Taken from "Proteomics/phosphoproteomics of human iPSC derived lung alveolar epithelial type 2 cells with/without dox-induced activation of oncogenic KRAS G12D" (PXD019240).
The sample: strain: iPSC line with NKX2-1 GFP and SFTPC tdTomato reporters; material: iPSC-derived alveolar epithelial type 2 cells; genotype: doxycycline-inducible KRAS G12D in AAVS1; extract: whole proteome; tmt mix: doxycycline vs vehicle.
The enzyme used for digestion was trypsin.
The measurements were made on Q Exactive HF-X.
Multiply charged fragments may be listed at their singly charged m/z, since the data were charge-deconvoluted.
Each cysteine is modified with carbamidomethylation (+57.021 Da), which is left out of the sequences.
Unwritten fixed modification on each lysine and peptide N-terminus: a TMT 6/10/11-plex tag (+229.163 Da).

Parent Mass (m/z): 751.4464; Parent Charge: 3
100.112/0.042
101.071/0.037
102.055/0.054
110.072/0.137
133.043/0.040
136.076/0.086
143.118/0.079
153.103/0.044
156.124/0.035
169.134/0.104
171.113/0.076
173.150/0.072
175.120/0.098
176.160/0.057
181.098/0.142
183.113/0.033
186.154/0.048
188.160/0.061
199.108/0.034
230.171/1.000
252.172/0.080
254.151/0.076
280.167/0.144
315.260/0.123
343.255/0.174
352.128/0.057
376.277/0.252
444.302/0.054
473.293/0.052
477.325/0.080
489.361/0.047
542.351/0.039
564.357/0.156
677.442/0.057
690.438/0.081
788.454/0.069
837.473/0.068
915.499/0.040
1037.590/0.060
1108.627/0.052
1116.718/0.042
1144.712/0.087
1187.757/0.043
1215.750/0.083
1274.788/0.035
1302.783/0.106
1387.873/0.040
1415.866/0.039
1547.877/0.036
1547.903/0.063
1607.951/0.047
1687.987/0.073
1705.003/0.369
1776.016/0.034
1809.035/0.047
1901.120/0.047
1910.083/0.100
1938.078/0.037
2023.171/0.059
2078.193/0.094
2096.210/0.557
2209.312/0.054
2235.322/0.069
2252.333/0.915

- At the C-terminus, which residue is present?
  K, lysine.

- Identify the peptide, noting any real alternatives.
  LTGTANKASLCISTK (prob. 0.99)

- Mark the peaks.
  133.043 [imm(C(cam))] | 230.171 [tag ion] | 315.260 [a1] | 343.255 [b1] | 376.277 [y1] | 444.302 [b2] | 477.325 [y2] | 564.357 [y3] | 677.442 [y4] | 788.454 [b11++] | 837.473 [y5] | 1037.590 [y7] | 1108.627 [y8] | 1116.718 [a7] | 1144.712 [b7] | 1187.757 [a8] | 1215.750 [b8] | 1274.788 [a9] | 1302.783 [b9] | 1387.873 [a10] | 1415.866 [b10] | 1776.016 [b13] | 1809.035 [y13] | 1910.083 [y14] | 2252.333 [prec]

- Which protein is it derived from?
  Poly [ADP-ribose] polymerase 1 (PARP1, P09874), residues 419 to 433.

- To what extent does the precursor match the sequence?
  The deviation from the calculated m/z of 751.4466 is -0.2 ppm.